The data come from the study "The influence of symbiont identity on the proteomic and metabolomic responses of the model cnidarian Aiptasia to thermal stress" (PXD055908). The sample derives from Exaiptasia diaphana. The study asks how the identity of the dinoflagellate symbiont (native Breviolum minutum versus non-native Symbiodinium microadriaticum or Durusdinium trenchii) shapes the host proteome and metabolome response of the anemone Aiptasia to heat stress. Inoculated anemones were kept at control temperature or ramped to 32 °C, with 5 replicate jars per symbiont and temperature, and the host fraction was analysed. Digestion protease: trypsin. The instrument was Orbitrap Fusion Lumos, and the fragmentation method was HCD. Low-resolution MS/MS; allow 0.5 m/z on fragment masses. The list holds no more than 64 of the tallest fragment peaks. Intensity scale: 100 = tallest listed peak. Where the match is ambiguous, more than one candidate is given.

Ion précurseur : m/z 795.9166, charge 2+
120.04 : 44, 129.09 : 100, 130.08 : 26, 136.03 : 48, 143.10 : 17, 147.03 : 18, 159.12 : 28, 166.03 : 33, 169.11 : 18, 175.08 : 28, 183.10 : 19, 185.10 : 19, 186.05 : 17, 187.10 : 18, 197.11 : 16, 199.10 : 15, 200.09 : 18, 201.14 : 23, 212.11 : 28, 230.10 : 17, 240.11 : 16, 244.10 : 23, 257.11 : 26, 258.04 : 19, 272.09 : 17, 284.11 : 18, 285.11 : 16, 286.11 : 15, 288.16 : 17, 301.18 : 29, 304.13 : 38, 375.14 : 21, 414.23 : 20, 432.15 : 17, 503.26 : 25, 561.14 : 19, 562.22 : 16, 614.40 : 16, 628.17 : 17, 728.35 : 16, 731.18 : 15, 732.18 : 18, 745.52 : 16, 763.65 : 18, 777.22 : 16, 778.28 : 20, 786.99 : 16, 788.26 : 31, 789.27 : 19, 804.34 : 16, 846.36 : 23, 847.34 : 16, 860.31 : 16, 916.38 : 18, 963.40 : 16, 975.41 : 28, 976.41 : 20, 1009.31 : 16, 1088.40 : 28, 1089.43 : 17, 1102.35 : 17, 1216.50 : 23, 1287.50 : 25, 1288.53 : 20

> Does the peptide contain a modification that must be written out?
Yes. Present: carbamidomethylation on the N-terminus and oxidation on M2.

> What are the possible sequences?
1. [Carbamidomethyl]-VM[Oxidation]AGALEGDIFIGPK 0.90

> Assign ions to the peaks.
{"147.03": "y1", "244.10": "y2", "301.18": "y3", "414.23": "y4", "561.14": "y5", "846.36": "y8", "975.41": "y9", "1088.40": "y10", "1216.50": "y12", "1287.50": "y13", "304.13": "b2", "375.14": "b3", "432.15": "b4", "503.26": "b5", "284.11": "y3-NH3", "129.09": "a1", "786.99": "prec-H2O^2", "120.04": "imm(F)", "847.34": "y8 M+1", "976.41": "y9 M+1", "1089.43": "y10 M+1", "1288.53": "y13 M+1"}